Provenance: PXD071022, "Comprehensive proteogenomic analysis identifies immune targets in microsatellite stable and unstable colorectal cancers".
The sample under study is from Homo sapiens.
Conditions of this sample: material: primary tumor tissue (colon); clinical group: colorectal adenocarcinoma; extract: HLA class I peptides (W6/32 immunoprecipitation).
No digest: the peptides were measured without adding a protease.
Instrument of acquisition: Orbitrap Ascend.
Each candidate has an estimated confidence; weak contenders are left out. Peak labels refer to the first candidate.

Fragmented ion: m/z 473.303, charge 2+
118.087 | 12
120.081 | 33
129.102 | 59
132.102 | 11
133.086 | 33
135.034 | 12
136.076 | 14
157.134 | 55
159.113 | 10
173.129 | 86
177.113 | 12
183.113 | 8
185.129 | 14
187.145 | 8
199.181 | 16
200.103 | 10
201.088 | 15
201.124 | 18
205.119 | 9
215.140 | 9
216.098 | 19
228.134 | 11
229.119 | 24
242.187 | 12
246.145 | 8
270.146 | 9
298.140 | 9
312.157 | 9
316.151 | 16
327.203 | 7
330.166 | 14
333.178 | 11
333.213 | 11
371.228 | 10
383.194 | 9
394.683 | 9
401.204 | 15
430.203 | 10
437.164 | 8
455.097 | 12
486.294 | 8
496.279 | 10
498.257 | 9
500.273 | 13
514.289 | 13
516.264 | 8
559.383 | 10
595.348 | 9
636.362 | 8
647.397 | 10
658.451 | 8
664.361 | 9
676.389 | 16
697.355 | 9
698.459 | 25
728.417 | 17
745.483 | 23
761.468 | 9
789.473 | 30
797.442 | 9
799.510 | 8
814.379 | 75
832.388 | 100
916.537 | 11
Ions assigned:
118.087	y1
205.119	y2
333.213	y3
559.383	y5
658.451	y6
745.483	y7
201.124	b2
215.140	y4-NH3++
183.113	b2-H2O
270.146	b3-H2O
173.129	a2
Shortlist:
#1 SLSVILKSV (confident, 99%)
Mods: none | Formula: C43H80N10O13 | Calculated mass: 944.5906 Da | Taxon: Homo sapiens | Order taken from the database: S1-L2